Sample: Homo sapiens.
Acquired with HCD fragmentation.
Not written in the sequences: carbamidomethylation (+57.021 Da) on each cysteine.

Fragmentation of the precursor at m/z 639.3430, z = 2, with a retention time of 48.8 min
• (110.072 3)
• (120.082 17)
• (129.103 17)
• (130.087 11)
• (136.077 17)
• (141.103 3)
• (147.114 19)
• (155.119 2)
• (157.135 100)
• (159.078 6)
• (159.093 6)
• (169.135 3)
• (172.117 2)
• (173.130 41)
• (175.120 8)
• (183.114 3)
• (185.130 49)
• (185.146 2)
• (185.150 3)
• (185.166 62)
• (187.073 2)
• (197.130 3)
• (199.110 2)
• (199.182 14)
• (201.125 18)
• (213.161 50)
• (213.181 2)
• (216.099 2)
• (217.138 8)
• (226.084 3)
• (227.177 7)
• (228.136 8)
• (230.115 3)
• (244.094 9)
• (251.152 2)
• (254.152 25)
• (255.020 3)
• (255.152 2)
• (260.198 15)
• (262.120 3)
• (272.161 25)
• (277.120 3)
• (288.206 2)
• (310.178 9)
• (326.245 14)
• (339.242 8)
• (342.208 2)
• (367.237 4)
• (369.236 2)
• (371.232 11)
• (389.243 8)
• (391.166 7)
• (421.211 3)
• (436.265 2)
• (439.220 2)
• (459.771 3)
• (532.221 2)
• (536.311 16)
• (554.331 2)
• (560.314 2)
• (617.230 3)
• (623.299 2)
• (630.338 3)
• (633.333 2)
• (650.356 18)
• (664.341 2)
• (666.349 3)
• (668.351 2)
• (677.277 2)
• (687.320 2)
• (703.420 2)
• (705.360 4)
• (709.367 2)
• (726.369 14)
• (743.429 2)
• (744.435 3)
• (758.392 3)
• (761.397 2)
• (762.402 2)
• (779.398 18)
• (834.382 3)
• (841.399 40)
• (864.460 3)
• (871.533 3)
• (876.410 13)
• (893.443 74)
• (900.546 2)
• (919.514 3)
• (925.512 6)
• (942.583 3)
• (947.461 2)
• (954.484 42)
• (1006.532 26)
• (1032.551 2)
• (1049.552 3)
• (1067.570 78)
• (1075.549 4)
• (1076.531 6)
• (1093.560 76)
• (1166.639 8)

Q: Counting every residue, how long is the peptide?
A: Number of residues: 11.

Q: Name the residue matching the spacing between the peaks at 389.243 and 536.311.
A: The interval measures 147.068 and matches phenylalanine (F), residue mass 147.068.

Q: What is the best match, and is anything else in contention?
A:
* ALSLNENFELK 99%

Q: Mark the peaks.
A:
m/z 120.082: immonium F
m/z 129.103: y1-H2O+
m/z 130.087: y1-NH3+
m/z 147.114: y1+
m/z 157.135: a2+
m/z 173.130: int(LS-CO)
m/z 183.114: int(LS-H2O)
m/z 185.130: b2+
m/z 201.125: int(LS)
m/z 216.099: int(NE-CO)
m/z 226.084: int(NE-H2O)
m/z 228.136: int(LN)
m/z 244.094: int(NE)
m/z 254.152: b3-H2O+
m/z 260.198: y2+
m/z 262.120: int(NF)
m/z 272.161: b3+
m/z 277.120: int(FE)
m/z 367.237: b4-H2O+
m/z 371.232: y3-H2O+
m/z 389.243: y3+
m/z 391.166: int(ENF)
m/z 536.311: y4+
m/z 630.338: prec-H2O++
m/z 633.333: y5-NH3+
m/z 650.356: y5+
m/z 779.398: y6+
m/z 876.410: y7-NH3+
m/z 893.443: y7+
m/z 1006.532: y8+
m/z 1075.549: y9-H2O+
m/z 1076.531: y9-NH3+
m/z 1093.560: y9+

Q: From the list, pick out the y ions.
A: y1, y2, y3, y4, y5, y6, y7, y8 and y9.

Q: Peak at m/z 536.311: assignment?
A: What appears at m/z 536.311 is y4+, namely the last 4 residues (FELK), charge 1+.

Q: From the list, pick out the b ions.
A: b2 and b3.